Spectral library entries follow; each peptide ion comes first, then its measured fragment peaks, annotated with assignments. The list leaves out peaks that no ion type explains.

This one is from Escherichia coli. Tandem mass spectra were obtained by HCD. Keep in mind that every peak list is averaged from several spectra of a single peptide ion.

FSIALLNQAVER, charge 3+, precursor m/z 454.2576
(101.071 19%)[Q immonium] (120.081 100%)[F immonium]
(173.128 18%)[internal SI-28] (175.119 79%)[y1]
(201.123 17%)[internal SI] (207.113 24%)[a2]
(228.134 12%)[internal LN] (235.107 20%)[b2]
(254.150 34%)[internal SIA-18] (272.160 21%)[internal SIA]
(304.161 44%)[y2] (330.181 26%)[b3-18]
(348.191 15%)[b3] (401.217 19%)[b4-18]
(403.229 78%)[y3] (419.228 27%)[b4]
(474.267 69%)[y4] (514.302 15%)[b5-18]
(532.312 13%)[b5] (585.298 14%)[y5-17]
(602.325 24%)[y5] (716.368 24%)[y6]
ID confidence: confident, 99%